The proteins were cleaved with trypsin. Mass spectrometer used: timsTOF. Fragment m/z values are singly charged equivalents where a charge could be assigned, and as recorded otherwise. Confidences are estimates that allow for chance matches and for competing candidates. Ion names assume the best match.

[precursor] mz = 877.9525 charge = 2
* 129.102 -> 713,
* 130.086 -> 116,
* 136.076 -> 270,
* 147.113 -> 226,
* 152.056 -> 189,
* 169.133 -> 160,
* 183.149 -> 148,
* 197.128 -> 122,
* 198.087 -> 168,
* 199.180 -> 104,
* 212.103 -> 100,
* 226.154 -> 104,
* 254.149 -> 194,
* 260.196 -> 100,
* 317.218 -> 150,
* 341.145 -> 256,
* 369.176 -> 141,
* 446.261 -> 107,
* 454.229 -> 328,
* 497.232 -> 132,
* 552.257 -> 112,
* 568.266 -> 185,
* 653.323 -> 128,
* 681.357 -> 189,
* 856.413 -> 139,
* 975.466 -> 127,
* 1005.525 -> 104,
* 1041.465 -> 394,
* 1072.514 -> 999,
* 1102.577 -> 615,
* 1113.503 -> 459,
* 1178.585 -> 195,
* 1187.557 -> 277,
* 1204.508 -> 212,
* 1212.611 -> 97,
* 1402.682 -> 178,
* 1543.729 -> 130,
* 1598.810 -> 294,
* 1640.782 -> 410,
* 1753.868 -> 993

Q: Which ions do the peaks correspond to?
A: 129.10 a1; 130.09 y1-NH3; 136.08 Imm-Y; 147.11 y1; 226.15 a2; 254.15 b2; 260.20 y2; 341.15 internal DQP; 369.18 internal PVGD; 497.23 internal PVGDQ; 653.32 b6; 1005.53 y8; 1102.58 y9; 1187.56 b11-NH3; 1402.68 y12; 1598.81 y14

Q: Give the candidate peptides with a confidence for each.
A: [+57.0215]-VPVGDQPPDIEYQIK, highly likely

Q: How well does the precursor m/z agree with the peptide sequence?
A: The error is +1.0 ppm relative to the theoretical m/z of 877.9516.

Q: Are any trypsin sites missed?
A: There are none.

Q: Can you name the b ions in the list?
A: b2 and b6.

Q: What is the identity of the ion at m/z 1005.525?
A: At m/z 1005.525 the ion is y8, which denotes the last 8 residues (PDIEYQIK), charge 1+.